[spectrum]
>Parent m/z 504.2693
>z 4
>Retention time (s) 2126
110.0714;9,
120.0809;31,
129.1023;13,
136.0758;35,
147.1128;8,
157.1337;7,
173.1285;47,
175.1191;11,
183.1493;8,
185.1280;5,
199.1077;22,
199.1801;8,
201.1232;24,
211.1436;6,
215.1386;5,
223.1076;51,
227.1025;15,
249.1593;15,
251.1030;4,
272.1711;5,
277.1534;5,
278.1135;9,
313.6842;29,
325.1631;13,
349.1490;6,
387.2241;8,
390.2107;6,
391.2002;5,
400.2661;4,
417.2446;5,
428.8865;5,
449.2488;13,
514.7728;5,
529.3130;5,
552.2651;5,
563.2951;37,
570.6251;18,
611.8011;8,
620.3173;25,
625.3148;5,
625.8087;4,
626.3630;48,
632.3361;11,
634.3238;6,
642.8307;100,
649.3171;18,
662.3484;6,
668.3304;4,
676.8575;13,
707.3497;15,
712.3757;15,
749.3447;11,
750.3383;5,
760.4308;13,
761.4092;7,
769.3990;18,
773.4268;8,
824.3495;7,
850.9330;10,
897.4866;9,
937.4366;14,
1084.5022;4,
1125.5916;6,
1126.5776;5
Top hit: SLIYNALNPMHKEISQR
Conf.: 99%
Modifications: none
Bond coverage: 13 of 16
Order not shown by the fragments: S1-L2, E13-I14, S15-Q16
What each peak is: {"175.1191": "y1 +R", "390.2107": "y3 +SQ", "632.3361": "y5 +EI", "760.4308": "y6 +K", "897.4866": "y7 +H", "449.2488": "y7^2", "514.7728": "y8^2 +M", "1125.5916": "y9 +P", "563.2951": "y9^2", "620.3173": "y10^2 +N", "676.8575": "y11^2 +L", "712.3757": "y12^2 +A", "769.3990": "y13^2 +N", "850.9330": "y14^2 +Y", "201.1232": "b2 +SL", "662.3484": "b6", "611.8011": "y10-NH3^2", "173.1285": "a2", "349.1490": "YNA internal", "391.2002": "IYN internal", "110.0714": "immonium H", "136.0758": "immonium Y"}

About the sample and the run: Ion dissociation was performed by HCD. Sample: chemically synthesised peptides.